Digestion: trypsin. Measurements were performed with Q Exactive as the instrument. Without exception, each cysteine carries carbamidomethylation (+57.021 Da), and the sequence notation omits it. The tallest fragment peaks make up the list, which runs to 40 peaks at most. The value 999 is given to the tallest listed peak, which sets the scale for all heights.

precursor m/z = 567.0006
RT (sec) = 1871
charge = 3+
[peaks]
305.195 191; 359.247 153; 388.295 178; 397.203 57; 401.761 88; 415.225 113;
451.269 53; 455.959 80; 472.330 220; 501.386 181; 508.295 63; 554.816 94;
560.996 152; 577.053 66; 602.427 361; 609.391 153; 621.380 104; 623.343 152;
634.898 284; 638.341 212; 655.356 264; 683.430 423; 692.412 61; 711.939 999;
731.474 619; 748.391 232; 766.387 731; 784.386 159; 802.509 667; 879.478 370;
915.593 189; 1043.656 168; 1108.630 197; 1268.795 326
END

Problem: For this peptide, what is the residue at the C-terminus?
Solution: Lysine (K).

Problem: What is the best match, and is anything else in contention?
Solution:
  EFGPPKQIAETLIKK [high, 99%]

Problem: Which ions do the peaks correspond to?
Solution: y3 (388.295); y4 (501.386); y5 (602.427); y6 (731.474); y7 (802.509); y7^2+ (401.761); y8 (915.593); y9 (1043.656); y11 (1268.795); y11^2+ (634.898); y12^2+ (683.430); y12^3+ (455.959); y13^2+ (711.939); b7 (784.386); b6-H2O (638.341); b7-H2O (766.387); b8-H2O (879.478); prec-H2O^3+ (560.996); int(PPKQ) (451.269)